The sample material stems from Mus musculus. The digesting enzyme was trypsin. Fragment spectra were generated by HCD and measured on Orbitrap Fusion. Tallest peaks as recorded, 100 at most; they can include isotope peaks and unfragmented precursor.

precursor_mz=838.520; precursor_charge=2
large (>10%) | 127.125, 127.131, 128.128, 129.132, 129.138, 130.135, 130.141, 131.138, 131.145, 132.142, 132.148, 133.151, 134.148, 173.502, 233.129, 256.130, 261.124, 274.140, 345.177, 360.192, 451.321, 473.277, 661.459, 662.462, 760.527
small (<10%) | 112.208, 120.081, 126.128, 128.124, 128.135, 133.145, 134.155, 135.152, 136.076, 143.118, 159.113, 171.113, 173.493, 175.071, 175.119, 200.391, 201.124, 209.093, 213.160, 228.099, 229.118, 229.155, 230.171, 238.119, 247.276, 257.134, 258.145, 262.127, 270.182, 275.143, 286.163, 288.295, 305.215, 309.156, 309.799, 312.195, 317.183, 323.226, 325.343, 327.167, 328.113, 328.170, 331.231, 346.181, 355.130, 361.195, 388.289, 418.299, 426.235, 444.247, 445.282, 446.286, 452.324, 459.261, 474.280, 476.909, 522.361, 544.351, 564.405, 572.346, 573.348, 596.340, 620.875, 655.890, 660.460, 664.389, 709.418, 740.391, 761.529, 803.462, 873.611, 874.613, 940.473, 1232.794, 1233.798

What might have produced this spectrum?
SSVAVPYVIVPLK[+304.2071]
Certainty: secure, 99%
Runners-up: nothing close

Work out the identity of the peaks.
451.321 y(1) +K[+304.2071]
564.405 y(2) +L
661.459 y(3) +P
760.527 y(4) +V
873.611 y(5) +I
1232.794 y(8) +PYV
175.071 b(2) +SS
274.140 b(3) +V
345.177 b(4) +A
444.247 b(5) +V
256.130 b(3)-H2O
327.167 b(4)-H2O
426.235 b(5)-H2O
317.183 a(4)
143.118 int VA-CO
171.113 int VA
213.160 int VI
233.129 int PY-CO
258.145 int SVA
261.124 int PY
270.182 int VAV
360.192 int VPY
459.261 int VPYV
473.277 int PYVI
572.346 int PYVIV
136.076 Imm-Y
305.215 intact tag
126.128 reporter
127.125 reporter
127.131 reporter
128.124 reporter
128.128 reporter
128.135 reporter
129.132 reporter
129.138 reporter
130.135 reporter
130.141 reporter
131.138 reporter
131.145 reporter
132.142 reporter
132.148 reporter
133.145 reporter
133.151 reporter
134.148 reporter
134.155 reporter
135.152 reporter
257.134 b(3)-H2O isotope
262.127 int PY isotope
275.143 b(3) isotope
328.170 b(4)-H2O isotope
346.181 b(4) isotope
361.195 int VPY isotope
452.324 y(1) isotope
474.280 int PYVI isotope
573.348 int PYVIV isotope
662.462 y(3) isotope
761.529 y(4) isotope
874.613 y(5) isotope
1233.798 y(8) isotope

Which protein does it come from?
Complement C3 (C3, P01027), residues 892 to 904 (shared; other genes: 1).